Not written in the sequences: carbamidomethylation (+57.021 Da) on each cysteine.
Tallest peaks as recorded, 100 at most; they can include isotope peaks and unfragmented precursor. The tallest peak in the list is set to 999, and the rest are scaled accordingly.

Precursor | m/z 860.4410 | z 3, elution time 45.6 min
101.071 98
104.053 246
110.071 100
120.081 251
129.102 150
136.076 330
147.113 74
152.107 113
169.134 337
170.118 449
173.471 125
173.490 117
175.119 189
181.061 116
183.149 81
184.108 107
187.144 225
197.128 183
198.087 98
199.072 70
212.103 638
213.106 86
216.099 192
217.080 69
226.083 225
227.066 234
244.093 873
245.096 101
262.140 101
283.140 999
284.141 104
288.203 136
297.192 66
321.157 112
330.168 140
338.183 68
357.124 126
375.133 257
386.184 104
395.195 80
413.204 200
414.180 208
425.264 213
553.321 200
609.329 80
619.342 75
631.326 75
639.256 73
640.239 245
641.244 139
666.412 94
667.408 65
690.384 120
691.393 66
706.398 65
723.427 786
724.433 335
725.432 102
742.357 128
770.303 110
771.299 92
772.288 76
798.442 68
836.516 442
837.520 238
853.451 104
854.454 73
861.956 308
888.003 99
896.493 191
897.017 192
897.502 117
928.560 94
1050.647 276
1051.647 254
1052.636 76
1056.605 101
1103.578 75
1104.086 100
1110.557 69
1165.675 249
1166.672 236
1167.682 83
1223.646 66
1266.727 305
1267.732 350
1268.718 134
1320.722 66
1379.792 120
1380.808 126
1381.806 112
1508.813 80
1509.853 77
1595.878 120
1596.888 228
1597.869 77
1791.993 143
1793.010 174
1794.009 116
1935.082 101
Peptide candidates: {"QDMPNAMPVSELTDK[hydroxyisobutyryl]LGLQHLR": 0.90}
Modifications: hydroxyisobutyrylation on K15
Molecular formula: C110H183N31O36S2
Calculated mass: 2578.2883 Da
Mass error: +5.0 ppm
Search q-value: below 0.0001
Protein match: ADP-ribosylation factor 5 (Arf5, P84084)
Neutral mass: 2578.301 Da
Order not fixed by the main ion series: Q1-D2, P4-M7, P8-V9, S10-E11
Ions assigned: 175.119 [y1]; 288.203 [y2]; 425.264 [y3]; 553.321 [y4]; 666.412 [y5]; 723.427 [y6]; 836.516 [y7]; 1050.647 [y8]; 1165.675 [y9]; 1266.727 [y10]; 1379.792 [y11]; 1595.878 [y13]; 798.442 [y13^2]; 1791.993 [y15]; 896.493 [y15^2]; 244.093 [b2]; 375.133 [b3]; 706.398 [y6-NH3]; 888.003 [y15-NH3^2]; 226.083 [b2-H2O]; 227.066 [b2-NH3]; 357.124 [b3-H2O]; 639.256 [b6-H2O]; 640.239 [b6-NH3]; 770.303 [b7-H2O]; 101.071 [a1]; 216.099 [a2]; 169.134 [int(PV-CO)]; 184.108 [int(PN-CO)]; 197.128 [int(PV)]; 199.072 [int(SE-H2O)]; 212.103 [int(PN)]; 217.080 [int(SE)]; 283.140 [int(PNA)]; 330.168 [int(DK[hydroxyisobutyryl])]; 413.204 [int(PVSE)]; 414.180 [int(MPNA)]; 104.053 [imm(M)]; 110.071 [imm(H)]; 213.106 [int(PN) M+1]; 245.096 [b2 M+1]; 284.141 [int(PNA) M+1]; 641.244 [b6-NH3 M+1]; 724.433 [y6 M+1]; 725.432 [y6 M+2]; 771.299 [b7-H2O M+1]; 837.520 [y7 M+1]; 1051.647 [y8 M+1]; 1166.672 [y9 M+1]; 1167.682 [y9 M+2]; 1267.732 [y10 M+1]; 1596.888 [y13 M+1]; 1793.010 [y15 M+1]; 1794.009 [y15 M+2]

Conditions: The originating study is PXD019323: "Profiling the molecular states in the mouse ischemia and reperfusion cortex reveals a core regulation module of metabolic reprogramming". Material from Mus musculus was analysed. Proteins were cut into peptides with trypsin. Acquired on Q Exactive Plus with HCD.